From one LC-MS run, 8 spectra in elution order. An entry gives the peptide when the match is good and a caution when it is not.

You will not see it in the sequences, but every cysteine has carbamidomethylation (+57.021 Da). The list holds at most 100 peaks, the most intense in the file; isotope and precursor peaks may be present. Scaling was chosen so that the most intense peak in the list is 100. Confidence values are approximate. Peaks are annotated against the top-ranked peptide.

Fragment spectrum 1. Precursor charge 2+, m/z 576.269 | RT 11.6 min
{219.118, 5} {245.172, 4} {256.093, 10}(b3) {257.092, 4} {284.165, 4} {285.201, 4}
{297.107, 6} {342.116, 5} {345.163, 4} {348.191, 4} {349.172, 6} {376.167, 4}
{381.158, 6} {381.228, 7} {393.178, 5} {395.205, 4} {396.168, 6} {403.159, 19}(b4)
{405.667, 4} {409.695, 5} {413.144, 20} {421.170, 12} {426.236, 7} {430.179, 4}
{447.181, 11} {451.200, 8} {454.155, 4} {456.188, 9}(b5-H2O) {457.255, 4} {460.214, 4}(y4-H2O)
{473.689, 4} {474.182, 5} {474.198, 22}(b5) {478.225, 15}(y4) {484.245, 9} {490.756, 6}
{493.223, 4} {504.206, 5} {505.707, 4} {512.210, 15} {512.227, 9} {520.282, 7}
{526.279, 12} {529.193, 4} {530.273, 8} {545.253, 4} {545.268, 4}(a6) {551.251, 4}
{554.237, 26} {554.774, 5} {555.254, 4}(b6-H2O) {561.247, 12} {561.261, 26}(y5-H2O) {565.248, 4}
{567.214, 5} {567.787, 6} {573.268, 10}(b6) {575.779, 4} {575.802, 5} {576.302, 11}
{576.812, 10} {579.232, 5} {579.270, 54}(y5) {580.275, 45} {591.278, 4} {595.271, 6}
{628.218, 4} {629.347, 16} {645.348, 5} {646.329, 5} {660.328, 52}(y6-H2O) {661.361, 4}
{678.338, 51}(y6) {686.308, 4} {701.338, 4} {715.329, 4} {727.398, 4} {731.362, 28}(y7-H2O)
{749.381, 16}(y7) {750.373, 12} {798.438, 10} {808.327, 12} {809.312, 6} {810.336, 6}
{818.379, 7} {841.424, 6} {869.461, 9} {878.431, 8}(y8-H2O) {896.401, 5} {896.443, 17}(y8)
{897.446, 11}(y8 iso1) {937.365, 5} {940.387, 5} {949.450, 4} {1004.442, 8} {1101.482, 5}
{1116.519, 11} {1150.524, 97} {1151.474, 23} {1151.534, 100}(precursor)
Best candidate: GT[-18.0106]DFAVTDTSR
ID confidence: more likely than not
Lower-ranked matches: GTD[-18.0106]FAVTDTSR - less likely
Observed mass: 1150.523 Da

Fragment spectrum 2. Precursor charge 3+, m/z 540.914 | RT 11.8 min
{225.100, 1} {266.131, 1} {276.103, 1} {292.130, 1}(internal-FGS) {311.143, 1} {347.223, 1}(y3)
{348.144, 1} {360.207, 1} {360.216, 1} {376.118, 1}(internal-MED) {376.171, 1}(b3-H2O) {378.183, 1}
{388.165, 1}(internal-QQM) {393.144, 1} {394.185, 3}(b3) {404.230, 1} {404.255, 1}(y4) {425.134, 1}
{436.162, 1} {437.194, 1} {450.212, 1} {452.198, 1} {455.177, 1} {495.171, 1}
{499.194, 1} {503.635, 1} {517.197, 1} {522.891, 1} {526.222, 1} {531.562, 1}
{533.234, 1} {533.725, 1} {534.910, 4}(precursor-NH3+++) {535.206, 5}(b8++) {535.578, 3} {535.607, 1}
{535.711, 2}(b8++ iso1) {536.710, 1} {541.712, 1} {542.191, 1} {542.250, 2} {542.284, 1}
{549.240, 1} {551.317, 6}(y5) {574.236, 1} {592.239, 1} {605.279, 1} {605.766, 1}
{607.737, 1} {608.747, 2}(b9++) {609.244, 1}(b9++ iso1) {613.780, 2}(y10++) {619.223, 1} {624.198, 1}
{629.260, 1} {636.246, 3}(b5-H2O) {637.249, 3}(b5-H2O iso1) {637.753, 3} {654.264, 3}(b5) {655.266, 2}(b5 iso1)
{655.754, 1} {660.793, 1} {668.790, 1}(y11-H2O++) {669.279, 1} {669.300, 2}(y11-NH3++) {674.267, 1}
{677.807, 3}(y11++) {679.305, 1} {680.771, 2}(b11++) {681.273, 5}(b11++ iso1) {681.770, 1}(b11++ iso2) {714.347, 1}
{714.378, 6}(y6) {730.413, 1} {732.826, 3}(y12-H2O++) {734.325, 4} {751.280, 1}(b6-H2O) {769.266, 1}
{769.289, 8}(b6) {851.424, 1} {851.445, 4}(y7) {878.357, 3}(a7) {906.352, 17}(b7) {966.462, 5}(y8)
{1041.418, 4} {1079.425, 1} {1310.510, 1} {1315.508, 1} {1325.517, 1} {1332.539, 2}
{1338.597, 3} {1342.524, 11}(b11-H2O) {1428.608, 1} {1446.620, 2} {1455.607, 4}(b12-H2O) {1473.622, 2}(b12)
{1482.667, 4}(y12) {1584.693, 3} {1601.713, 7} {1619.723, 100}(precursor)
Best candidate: HQQMEDHYFGSIK isolated at M+1
ID confidence: almost certain
Elemental formula: C71H102N20O22S
Observed mass: 1619.720 Da (M+1 peak)
Order taken from the database: M4-E5

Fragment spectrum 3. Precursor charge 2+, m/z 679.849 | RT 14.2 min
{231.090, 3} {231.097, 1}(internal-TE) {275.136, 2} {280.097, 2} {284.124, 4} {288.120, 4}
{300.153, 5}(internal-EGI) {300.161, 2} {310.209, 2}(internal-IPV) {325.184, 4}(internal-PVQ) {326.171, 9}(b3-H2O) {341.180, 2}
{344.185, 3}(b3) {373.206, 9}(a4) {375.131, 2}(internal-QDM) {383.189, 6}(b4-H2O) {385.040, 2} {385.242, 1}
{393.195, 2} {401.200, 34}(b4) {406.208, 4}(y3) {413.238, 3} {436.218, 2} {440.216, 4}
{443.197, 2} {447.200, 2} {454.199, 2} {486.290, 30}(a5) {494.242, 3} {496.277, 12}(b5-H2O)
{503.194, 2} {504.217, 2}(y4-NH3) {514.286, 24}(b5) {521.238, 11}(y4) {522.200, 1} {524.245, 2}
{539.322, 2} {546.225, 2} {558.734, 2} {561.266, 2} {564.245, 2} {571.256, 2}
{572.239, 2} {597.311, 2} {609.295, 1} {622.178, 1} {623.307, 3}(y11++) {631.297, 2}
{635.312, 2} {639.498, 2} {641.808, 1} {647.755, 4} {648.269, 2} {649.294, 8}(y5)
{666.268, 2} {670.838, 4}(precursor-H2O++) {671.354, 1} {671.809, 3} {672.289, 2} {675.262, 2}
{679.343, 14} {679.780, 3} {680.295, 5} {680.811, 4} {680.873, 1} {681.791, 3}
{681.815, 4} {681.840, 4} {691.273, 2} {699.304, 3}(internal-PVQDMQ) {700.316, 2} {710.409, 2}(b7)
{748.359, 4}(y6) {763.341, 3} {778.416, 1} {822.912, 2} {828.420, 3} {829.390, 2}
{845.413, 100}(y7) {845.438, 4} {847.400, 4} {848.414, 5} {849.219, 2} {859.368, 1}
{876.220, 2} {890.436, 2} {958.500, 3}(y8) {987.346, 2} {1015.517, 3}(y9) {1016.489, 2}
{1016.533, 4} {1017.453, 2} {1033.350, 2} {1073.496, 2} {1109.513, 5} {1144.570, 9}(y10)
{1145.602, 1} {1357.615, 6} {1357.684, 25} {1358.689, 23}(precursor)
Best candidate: ITEGIPVQDMQK
ID confidence: almost certain
Elemental formula: C58H99N15O20S
Observed mass: 1357.683 Da
Order taken from the database: M10-K12

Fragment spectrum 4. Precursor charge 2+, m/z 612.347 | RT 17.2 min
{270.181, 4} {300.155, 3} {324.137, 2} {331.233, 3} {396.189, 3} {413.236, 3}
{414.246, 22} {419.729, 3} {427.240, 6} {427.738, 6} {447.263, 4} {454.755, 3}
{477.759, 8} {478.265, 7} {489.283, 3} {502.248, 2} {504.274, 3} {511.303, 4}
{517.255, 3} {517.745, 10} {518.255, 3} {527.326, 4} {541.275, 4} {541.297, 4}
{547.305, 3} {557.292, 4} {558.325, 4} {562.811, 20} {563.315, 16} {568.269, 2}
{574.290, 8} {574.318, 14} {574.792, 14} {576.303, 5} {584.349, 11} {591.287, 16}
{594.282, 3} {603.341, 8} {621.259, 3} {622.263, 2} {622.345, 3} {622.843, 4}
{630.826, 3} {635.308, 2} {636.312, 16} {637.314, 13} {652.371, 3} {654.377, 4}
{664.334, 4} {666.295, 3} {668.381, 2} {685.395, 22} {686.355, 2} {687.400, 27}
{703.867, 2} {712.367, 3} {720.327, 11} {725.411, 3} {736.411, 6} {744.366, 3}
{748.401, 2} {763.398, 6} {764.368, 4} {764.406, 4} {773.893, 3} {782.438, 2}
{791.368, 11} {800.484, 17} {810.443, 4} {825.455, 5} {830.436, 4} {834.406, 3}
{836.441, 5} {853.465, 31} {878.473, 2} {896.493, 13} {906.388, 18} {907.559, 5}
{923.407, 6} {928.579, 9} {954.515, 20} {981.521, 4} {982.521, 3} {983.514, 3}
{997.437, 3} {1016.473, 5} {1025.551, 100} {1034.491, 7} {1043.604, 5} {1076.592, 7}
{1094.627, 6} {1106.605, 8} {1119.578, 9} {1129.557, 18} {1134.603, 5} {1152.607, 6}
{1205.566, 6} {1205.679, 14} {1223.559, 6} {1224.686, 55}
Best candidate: unknown
Observed mass: 1222.679 Da

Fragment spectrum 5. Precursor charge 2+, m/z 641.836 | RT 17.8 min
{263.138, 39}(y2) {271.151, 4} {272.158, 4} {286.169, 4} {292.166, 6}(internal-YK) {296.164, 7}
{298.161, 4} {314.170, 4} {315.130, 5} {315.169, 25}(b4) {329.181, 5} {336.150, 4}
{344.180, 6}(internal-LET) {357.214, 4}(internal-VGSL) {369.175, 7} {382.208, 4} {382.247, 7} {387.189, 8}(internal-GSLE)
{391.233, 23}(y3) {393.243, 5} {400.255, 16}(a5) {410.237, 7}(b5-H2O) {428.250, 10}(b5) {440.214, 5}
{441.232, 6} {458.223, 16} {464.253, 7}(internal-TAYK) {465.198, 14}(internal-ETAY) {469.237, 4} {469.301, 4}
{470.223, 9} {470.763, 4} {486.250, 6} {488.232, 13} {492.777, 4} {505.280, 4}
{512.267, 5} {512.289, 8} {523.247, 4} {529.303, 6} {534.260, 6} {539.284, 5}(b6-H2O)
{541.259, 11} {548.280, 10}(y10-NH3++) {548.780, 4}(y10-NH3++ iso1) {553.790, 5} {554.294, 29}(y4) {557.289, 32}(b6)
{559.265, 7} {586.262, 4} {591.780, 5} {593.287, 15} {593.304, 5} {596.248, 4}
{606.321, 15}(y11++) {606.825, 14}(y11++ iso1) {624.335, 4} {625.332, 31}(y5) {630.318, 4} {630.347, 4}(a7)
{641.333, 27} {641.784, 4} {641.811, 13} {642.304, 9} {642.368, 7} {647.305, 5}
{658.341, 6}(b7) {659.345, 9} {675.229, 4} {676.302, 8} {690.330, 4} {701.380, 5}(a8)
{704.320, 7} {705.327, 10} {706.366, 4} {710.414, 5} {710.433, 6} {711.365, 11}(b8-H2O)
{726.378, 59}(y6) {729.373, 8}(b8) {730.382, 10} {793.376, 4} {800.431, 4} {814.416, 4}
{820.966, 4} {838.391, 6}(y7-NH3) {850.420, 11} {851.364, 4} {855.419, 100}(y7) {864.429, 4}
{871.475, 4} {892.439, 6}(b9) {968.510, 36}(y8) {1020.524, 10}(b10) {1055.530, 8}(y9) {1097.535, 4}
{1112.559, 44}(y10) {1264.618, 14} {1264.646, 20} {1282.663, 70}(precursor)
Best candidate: AVGSLETAYKPF
ID confidence: almost certain
Elemental formula: C60H91N13O18
Observed mass: 1281.657 Da
Order taken from the database: P11-F12

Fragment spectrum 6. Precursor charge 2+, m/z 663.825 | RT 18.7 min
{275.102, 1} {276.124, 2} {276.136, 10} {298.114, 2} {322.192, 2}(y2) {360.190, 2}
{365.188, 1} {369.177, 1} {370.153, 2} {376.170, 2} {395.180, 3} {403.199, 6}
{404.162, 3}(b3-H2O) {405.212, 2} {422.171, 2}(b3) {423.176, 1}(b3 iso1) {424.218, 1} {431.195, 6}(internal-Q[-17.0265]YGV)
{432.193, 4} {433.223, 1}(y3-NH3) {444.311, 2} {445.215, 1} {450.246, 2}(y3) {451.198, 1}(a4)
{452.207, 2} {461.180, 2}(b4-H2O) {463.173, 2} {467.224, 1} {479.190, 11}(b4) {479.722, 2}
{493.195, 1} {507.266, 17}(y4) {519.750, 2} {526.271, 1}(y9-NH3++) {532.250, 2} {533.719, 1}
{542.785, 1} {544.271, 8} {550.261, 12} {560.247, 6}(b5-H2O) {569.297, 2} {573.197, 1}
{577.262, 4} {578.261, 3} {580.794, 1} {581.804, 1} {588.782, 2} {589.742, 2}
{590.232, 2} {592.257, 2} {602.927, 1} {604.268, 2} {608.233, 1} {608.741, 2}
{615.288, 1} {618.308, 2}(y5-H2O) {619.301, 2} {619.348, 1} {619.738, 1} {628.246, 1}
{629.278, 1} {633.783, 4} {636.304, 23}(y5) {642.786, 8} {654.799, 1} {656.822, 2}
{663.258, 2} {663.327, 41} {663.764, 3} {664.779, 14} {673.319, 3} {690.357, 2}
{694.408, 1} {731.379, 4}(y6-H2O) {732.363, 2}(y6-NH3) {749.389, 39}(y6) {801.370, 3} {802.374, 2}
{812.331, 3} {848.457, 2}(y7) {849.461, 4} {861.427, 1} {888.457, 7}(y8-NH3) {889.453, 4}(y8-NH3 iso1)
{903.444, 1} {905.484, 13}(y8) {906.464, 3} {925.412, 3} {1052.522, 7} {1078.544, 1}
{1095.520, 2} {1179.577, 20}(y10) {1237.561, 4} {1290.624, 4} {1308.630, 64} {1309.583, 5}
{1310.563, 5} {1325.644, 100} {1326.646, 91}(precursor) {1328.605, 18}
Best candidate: FQ[-17.0265]YGVLEGQFR
ID confidence: about even
Observed mass: 1325.635 Da

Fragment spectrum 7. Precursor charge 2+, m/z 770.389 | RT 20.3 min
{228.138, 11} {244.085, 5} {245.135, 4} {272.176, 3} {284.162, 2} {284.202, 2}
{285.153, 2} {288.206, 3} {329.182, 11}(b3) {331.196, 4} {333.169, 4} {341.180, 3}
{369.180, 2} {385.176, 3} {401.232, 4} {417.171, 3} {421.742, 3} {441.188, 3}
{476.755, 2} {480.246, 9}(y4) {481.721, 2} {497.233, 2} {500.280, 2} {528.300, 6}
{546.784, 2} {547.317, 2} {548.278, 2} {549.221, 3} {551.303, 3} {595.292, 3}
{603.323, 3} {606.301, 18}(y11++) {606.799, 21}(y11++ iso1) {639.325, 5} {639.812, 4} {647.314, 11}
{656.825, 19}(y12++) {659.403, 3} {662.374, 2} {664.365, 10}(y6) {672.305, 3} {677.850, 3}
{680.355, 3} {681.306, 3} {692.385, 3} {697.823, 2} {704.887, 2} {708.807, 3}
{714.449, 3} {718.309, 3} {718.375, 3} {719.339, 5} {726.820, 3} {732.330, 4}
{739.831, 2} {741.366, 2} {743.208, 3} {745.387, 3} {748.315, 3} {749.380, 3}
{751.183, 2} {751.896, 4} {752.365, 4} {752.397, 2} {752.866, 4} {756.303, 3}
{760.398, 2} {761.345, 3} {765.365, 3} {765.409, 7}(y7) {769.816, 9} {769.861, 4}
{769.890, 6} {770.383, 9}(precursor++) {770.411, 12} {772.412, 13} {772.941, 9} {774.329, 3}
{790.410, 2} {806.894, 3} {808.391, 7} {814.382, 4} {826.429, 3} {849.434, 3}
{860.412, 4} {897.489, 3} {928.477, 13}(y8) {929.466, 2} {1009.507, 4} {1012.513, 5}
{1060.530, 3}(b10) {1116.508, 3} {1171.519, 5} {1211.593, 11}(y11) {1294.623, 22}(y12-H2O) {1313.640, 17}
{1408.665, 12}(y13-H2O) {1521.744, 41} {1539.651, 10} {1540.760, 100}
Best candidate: INTPDAYTALFN[+0.9840]AK
ID confidence: less likely
Observed mass: 1538.763 Da

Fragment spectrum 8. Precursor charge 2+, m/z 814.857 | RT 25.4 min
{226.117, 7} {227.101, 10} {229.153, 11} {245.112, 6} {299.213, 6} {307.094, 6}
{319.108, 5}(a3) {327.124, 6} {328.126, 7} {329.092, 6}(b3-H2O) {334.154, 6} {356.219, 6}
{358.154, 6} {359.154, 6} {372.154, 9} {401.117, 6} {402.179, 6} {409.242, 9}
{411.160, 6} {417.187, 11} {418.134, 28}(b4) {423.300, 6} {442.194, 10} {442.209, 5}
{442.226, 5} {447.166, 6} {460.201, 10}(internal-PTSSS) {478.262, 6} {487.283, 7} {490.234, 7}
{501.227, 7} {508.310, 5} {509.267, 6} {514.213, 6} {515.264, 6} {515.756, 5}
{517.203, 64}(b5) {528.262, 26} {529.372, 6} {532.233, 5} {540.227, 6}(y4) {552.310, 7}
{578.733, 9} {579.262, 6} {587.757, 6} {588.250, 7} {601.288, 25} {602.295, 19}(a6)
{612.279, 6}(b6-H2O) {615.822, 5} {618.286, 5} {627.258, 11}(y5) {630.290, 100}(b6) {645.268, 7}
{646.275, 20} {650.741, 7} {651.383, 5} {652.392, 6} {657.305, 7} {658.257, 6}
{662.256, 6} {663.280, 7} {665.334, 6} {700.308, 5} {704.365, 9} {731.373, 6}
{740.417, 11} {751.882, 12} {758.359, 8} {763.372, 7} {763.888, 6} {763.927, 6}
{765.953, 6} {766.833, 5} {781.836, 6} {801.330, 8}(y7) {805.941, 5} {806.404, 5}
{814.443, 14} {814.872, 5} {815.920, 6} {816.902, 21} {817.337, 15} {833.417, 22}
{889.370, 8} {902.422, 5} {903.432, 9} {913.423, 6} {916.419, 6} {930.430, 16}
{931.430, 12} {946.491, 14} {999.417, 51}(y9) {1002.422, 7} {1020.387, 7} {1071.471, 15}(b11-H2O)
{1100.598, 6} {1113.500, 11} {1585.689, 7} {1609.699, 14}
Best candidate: ADCAVLPTSSSWFGM
ID confidence: highly likely
Elemental formula: C71H105N17O23S2
Observed mass: 1627.699 Da
Order taken from the database: A1-A4, P7-T8, W12-M15

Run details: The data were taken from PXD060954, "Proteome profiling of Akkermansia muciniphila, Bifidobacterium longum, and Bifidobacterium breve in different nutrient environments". Biological source: Akkermansia muciniphila ATCC BAA-835. Experimental condition: strain: ATCC BAA-835; treatment: monoculture; medium: BHI base medium; material: cell pellet; time: 24 h. Proteins were digested with trypsin. Source instrument: timsTOF Pro.